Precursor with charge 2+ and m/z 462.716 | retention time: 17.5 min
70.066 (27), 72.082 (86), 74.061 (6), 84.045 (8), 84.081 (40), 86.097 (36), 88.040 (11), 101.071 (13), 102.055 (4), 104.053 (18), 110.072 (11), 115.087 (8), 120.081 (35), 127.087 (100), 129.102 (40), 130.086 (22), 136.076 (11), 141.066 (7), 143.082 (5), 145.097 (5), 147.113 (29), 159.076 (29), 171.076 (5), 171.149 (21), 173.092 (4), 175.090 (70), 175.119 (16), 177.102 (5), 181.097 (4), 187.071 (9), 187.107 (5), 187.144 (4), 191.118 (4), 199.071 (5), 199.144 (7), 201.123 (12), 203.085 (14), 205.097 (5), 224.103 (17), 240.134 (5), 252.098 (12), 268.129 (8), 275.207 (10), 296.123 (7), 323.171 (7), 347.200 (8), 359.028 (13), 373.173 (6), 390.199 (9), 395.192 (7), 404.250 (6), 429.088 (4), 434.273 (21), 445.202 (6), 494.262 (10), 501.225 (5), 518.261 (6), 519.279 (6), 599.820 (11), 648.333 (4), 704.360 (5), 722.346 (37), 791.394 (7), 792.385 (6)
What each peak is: 84.05 is imm(E-H2O), 84.08 is imm(K-NH3), 101.07 is imm(Q), 102.06 is imm(E), 104.05 is imm(M), 120.08 is imm(F), 129.10 is y1-H2O, 130.09 is y1-NH3, 147.11 is y1, 175.09 is a2, 203.09 is b2, 373.17 is y3-NH3, 390.20 is y3, 518.26 is y4, 722.35 is y6
Top hit: AMGFQNEK - 99%
Matched intensity: 36%; Source protein: Glutamine synthetase (glnA, Q1DDV0); Neutral mass: 923.417 Da; Order taken from the database: A1-M2, G3-F4, N6-E7

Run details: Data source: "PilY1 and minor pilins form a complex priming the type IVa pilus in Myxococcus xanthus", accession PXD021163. The sample was sourced from Myxococcus xanthus DK 1622. Sample details: strain: DK1622 derivative. Protein digestion was performed with trypsin. Recorded on Q Exactive.